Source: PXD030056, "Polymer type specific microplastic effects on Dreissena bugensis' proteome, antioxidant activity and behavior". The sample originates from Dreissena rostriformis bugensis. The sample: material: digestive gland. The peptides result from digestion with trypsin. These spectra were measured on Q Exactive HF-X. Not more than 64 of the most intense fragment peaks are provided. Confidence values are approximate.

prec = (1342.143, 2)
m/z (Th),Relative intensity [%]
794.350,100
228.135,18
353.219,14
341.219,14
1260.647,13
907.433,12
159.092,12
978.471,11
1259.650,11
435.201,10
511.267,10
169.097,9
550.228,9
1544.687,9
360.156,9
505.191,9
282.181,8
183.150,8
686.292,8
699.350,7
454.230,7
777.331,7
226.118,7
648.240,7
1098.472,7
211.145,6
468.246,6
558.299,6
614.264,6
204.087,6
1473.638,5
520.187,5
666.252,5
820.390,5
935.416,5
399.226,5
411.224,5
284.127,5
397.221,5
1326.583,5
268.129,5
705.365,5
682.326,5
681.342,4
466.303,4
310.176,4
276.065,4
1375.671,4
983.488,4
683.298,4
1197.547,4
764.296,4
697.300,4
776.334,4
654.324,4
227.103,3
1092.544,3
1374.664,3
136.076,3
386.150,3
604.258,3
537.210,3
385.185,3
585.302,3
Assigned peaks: nothing assigned
Candidates: none found